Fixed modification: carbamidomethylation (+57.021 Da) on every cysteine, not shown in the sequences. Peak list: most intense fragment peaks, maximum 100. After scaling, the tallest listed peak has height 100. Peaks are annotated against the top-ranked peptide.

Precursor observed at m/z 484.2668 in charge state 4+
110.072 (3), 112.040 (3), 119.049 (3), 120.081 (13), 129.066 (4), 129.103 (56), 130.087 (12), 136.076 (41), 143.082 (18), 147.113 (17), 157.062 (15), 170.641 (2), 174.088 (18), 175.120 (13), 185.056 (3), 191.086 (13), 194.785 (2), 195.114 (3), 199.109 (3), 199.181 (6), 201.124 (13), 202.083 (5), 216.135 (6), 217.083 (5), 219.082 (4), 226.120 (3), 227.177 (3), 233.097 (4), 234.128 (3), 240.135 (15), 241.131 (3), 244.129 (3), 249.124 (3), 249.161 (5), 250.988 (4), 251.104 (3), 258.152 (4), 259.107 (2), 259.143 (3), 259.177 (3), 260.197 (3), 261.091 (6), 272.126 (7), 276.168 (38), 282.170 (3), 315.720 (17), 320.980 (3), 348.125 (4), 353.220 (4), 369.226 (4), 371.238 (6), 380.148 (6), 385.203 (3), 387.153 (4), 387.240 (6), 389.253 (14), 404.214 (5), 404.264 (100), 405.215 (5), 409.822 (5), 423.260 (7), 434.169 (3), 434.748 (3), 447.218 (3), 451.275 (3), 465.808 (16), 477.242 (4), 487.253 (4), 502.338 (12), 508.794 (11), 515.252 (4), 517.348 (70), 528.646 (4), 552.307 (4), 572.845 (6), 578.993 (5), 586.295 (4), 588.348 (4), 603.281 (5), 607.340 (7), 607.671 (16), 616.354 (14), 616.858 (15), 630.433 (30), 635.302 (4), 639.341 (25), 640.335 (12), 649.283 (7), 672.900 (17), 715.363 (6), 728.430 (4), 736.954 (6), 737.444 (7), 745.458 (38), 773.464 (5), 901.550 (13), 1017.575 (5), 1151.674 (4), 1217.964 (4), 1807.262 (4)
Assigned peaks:
147.113 → y(1) +K
404.264 → y(3) +TR
517.348 → y(4) +I
259.177 → y(4)^2
630.433 → y(5) +L
315.720 → y(5)^2
745.458 → y(6) +D
249.161 → y(6)^3
901.550 → y(8) +GV
451.275 → y(8)^2
508.794 → y(9)^2 +D
572.845 → y(10)^2 +K
616.354 → y(11)^2 +S
672.900 → y(12)^2 +L
736.954 → y(13)^2 +K
607.340 → y(16)^3 +SME
202.083 → b(2) +NS
129.103 → y(1)-18
130.087 → y(1)-17
387.240 → y(3)-17
728.430 → y(6)-17
185.056 → b(2)-17
586.295 → b(11)-18^2
174.088 → a(2)
191.086 → internal-SM-28
199.181 → internal-LI-28
201.124 → internal-LS
216.135 → internal-SK
219.082 → internal-SM
227.177 → internal-LI
233.097 → internal-ME-28
244.129 → internal-KD
261.091 → internal-ME
272.126 → internal-DGV
348.125 → internal-SME
387.153 → internal-DGVD
616.858 → y(11)^2 isotope
Matches: {"NSMEKLSKDGVDLITRK": "almost certain, 99%"}
Chemical formula: C81H144N24O28S | Calculated mass: 1933.0303 Da | Matched intensity: 55% | Order not fixed by the main ion series: M3-E4, G10-V11, T15-R16

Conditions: The sample under study is from Homo sapiens. The proteins were cleaved with trypsin. Precursor fragmentation: HCD.